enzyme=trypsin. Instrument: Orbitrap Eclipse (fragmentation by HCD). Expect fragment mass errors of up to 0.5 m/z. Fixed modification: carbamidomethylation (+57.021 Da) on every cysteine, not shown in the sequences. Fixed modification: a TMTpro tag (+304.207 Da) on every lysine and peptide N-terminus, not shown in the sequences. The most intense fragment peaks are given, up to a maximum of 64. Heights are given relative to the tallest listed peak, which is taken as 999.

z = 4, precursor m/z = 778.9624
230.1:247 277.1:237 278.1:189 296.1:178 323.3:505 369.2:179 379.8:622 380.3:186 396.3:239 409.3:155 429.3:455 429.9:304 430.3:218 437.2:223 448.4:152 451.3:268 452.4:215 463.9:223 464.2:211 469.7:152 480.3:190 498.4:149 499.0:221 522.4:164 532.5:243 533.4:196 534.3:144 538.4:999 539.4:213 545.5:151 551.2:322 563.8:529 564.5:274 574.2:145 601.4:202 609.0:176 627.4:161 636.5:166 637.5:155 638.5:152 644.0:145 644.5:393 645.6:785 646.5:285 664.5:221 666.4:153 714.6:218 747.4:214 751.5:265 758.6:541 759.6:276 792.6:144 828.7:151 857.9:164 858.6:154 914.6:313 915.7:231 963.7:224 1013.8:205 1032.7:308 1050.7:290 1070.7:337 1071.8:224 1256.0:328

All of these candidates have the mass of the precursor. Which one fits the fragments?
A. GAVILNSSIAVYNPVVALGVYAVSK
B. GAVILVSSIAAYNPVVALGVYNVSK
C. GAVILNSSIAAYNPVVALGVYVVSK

The answer is GAVILVSSIAAYNPVVALGVYNVSK, option B. Matches among the b and y ions: 6 for A, 12 for B and 7 for C.

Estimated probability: 99%
Marked peaks:
  323.3 b4++
  379.8 b5++
  451.3 y1+
  532.5 b3+
  538.4 y2+
  539.4 y2+ isotope
  627.4 b4-H2O+
  637.5 y3+
  645.6 b4+
  646.5 b4+ isotope
  751.5 y4+
  758.6 b5+
  759.6 b5+ isotope
  914.6 y5+
  915.7 y5+ isotope
  1050.7 b19++
  1070.7 y7+
  1071.8 y7+ isotope